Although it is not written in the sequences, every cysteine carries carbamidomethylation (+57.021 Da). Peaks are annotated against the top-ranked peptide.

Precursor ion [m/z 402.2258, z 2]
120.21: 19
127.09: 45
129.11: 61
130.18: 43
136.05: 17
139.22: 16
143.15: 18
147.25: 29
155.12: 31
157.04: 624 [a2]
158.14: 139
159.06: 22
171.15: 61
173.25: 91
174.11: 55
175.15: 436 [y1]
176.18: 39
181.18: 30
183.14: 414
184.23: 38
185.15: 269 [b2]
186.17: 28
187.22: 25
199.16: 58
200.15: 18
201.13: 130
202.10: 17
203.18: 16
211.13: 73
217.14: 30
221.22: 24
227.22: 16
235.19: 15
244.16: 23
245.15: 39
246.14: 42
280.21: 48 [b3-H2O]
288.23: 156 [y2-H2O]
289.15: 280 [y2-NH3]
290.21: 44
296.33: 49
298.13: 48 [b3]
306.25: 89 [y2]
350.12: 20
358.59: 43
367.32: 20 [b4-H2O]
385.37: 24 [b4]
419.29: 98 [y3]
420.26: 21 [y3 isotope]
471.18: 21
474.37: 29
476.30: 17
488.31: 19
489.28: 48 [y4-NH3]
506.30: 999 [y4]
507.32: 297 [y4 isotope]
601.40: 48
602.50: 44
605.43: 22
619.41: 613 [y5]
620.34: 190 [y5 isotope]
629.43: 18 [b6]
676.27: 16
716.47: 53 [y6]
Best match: SPISIMR (confident)
Modifications: none | Monoisotopic mass: 802.4371 Da | Error: -0.1 ppm | Bonds covered: 6 of 6 | Stretches of unproven order: none

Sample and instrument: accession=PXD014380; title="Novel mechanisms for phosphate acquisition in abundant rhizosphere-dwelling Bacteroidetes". Taxon: Flavobacterium sp. 316. Sample details: strain: DSM2064 (UW101); treatment: phosphate replete; dose: 1.4 mM KH2PO4; medium: Minimal A medium with glucose. The peptides come from proteins digested with trypsin. The peptides were measured on Orbitrap Fusion ETD. Fragment m/z values are accurate only to about 0.5.